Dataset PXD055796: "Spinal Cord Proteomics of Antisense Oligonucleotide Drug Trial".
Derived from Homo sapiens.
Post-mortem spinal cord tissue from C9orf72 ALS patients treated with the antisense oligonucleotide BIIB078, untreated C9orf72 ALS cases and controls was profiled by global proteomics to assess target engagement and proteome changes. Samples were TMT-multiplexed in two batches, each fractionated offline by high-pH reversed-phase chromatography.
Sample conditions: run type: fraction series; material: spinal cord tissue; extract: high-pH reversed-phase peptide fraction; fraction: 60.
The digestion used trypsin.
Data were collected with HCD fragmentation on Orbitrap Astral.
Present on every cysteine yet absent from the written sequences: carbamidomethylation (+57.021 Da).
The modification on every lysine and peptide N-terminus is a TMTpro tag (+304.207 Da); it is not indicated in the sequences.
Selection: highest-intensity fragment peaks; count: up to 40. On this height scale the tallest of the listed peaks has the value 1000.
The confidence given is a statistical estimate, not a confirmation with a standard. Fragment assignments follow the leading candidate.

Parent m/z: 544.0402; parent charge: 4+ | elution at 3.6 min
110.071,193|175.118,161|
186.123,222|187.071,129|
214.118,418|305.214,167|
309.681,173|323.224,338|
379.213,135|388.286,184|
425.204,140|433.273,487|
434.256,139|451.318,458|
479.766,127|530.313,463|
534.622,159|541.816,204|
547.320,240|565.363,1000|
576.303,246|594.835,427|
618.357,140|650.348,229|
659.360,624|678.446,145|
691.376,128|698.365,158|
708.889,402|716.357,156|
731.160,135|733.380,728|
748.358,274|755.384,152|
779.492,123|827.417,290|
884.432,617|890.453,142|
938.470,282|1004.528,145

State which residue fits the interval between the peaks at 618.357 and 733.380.
With a residue mass of 115.027, aspartate (D) matches the gap of 115.023.

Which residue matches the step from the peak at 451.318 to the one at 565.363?
The peaks are 114.045 apart, matching asparagine (N) with residue mass 114.043.

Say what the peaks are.
451.318 [y1], 565.363 [y2], 678.446 [y3], 779.492 [y4], 433.273 [b1], 547.320 [b2], 618.357 [b3], 733.380 [b4], 1004.528 [b7], 576.303 [y7-H2O++], 716.357 [b4-NH3], 305.214 [cleaved tag]

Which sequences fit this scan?
1. QNADISAM[Oxidation]QDTINK, high, 99%

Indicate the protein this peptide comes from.
Neurofilament light polypeptide (NEFL, P07196), residues 340 to 353.

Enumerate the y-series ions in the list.
y1, y2, y3 and y4.

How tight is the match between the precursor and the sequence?
Calc. m/z 544.0408, error -1.1 ppm.